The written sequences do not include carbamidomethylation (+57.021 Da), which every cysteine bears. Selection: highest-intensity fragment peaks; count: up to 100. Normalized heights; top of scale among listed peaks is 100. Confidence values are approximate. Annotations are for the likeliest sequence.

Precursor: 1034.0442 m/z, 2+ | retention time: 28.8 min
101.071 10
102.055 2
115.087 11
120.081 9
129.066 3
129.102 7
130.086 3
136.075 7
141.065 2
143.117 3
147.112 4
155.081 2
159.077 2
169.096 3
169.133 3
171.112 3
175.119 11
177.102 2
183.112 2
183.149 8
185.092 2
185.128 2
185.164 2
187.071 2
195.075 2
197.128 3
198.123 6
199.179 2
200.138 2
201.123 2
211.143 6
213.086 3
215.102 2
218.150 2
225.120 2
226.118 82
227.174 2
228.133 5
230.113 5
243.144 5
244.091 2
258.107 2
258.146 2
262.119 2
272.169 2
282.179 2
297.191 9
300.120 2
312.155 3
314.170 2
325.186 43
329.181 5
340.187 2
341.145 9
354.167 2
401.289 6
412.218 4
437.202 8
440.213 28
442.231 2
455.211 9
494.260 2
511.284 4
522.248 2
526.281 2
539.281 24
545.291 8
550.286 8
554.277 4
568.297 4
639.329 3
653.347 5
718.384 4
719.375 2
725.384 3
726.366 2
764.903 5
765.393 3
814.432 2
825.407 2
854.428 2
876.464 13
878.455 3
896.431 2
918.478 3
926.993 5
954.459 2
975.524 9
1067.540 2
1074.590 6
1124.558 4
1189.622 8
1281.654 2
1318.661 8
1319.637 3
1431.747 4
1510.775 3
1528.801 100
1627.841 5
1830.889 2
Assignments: 175.119 -> y1; 401.289 -> y3; 718.384 -> y6; 876.464 -> y8; 975.524 -> y9; 1074.590 -> y10; 1189.622 -> y11; 1318.661 -> y12; 1431.747 -> y13; 1528.801 -> y14; 764.903 -> y14(2+); 814.432 -> y15(2+); 926.993 -> y17(2+); 215.102 -> b2; 312.155 -> b3; 440.213 -> b4; 539.281 -> b5; 878.455 -> b8; 1510.775 -> y14-18; 918.478 -> y17-17(2+); 522.248 -> b5-17; 412.218 -> a4; 511.284 -> a5; 258.146 -> internal-VGT; 314.170 -> internal-DVV; 325.186 -> internal-PQV; 340.187 -> internal-PIE; 341.145 -> internal-DPQ; 455.211 -> internal-PIED; 554.277 -> internal-PIEDV; 653.347 -> internal-PIEDVV; 101.071 -> Q immonium; 102.055 -> E immonium
Match: VDPQVPIEDVVGTMADLIR
Reliability: 0.99
Mods: none
Calculated mass: 2066.0718 Da
Backbone bonds with an ion: 13 of 18
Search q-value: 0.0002
Residues the ladder does not order: V1-D2, G12-T13, M14-D16

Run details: enzyme=trypsin. Instrument: Q Exactive HF, HCD.